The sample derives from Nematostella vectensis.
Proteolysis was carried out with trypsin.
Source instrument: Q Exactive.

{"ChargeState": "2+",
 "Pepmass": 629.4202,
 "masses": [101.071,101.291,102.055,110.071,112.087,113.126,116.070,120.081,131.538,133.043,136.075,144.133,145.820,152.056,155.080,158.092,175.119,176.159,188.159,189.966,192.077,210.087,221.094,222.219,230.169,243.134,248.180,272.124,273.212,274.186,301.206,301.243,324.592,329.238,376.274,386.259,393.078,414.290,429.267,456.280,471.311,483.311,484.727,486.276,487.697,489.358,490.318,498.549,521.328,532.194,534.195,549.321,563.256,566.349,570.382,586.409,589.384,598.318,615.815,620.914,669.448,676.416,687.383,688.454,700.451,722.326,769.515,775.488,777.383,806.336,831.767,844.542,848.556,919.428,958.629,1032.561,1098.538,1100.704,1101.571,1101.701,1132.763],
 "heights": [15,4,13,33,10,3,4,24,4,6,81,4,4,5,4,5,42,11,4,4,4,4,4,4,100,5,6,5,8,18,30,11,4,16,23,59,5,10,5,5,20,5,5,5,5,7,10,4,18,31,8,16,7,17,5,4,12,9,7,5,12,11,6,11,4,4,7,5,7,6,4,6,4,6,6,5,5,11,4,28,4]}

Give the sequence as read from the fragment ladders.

Precursor m/z 629.4202 at 2+ works out to 1256.826 Da neutral mass.

y series, reading in from the C-terminus, initial value water plus a proton (19.018):
y1 376.274: +357.256 = K(+229.16)
y2 490.318: +114.044 = N
y3 589.384: +99.066 = V
y4 688.454: +99.070 = V
y(n) 844.542: +156.088 = possibly R, or G + V
From the end of the y ladder to the whole peptide (MH+): 413.29 = possibly A + L/I, after taking off the terminal +229.16

For the b series, read from the N-terminus and start from a proton (1.007):
b1 301.206: +300.199 = A with the terminal +229.16
b2 414.290: +113.084 = L/I
b3 471.311: +57.021 = G
b4 570.382: +99.071 = V
b5 669.448: +99.066 = V
Interval from the last b ion to the full peptide (MH+ less H2O): 570.37 = a gap, not read here

[TMT6plex]-ALGVVVNK[TMT6plex] is the matched peptide, and its calculated mass is 1256.822 Da. Telling L from I takes more than these masses.

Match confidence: firm, 99%
Annotation: 230.169 = whole tag, 301.206 = b1, 376.274 = y1, 471.311 = b3, 669.448 = b5, 589.384 = y3, 688.454 = y4, 490.318 = y2, 414.290 = b2, 273.212 = a1, 844.542 = y6, 570.382 = b4